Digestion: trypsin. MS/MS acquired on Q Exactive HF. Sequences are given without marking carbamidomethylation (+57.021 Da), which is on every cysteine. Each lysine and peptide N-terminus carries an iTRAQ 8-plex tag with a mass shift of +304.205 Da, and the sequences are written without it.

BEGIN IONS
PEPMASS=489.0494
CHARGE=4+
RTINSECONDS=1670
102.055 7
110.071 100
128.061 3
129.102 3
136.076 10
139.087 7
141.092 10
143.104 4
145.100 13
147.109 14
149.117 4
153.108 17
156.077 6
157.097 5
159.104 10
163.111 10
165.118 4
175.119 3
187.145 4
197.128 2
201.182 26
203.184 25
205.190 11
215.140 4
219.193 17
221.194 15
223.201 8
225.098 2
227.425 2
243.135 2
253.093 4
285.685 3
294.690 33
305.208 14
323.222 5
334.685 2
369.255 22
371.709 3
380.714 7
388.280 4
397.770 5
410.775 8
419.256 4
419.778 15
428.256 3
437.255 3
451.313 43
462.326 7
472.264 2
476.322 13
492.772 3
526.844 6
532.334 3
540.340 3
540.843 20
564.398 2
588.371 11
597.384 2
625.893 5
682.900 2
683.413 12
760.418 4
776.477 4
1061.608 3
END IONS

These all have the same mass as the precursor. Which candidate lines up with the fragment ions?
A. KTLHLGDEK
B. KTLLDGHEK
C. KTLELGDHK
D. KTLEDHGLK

The answer is C. The b and y ions that match come to 4 for A, 4 for B, 13 for C and 7 for D.

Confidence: 99%
Interpreted peaks:
- y1, 451.313
- y2, 588.371
- y2²⁺, 294.690
- y4, 760.418
- y4²⁺, 380.714
- y5²⁺, 437.255
- b1²⁺, 369.255
- b2²⁺, 419.778
- b3²⁺, 476.322
- b4²⁺, 540.843
- b5²⁺, 597.384
- b6²⁺, 625.893
- b7²⁺, 683.413
- y4-H2O²⁺, 371.709
- y6-H2O²⁺, 492.772
- b2-H2O²⁺, 410.775
- b4-NH3²⁺, 532.334
- int. DH-CO, 225.098
- int. DH, 253.093
- Imm-E, 102.055
- Imm-H, 110.071
- tag ion, 305.208